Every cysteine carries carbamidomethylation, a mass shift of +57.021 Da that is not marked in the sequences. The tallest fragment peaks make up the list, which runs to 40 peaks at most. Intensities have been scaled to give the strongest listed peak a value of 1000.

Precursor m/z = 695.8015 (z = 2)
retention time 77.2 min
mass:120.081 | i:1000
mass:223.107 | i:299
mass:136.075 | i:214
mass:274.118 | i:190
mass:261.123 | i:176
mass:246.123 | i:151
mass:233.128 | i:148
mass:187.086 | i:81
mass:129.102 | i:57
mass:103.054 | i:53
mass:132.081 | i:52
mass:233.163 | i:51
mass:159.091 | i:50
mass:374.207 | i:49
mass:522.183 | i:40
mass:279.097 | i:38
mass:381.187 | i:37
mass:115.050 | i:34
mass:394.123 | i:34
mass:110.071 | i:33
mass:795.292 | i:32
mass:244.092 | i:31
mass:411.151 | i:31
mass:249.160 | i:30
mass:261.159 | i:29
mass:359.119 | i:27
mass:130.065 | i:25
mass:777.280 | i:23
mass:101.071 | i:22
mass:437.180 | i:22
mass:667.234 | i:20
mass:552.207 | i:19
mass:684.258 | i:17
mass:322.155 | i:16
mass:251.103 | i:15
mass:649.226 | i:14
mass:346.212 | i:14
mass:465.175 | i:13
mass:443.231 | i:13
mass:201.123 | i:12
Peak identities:
120.081	imm. F
223.107	y2
136.075	imm. Y
274.118	b2
261.123	internal-PY
246.123	a2
233.128	internal-PY-CO
233.163	internal-IF-CO
159.091	imm. W
374.207	internal-PYI
522.183	internal-YDDQ
279.097	internal-YD
394.123	internal-YDD
795.292	b6
244.092	internal-DQ
261.159	internal-IF
359.119	internal-DDQ
777.280	b6-H2O
101.071	imm. Q
437.180	b3
667.234	b5
552.207	b4
251.103	internal-YD-CO
649.226	b5-H2O
465.175	internal-WYD
Best match: SWYDDQPYIFG
Match confidence: uncertain
Alternatives: SWYDDQPYLFG - uncertain
The I/L forms fit the peaks equally well.

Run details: Sample source (organism): Arabidopsis thaliana. Sample details: genotype: FER-GFP transgenic; treatment: FER-GFP pull-down. The proteins underwent trypsin digestion. The peptide ions were fragmented by HCD; the mass spectrometer was Q Exactive Plus.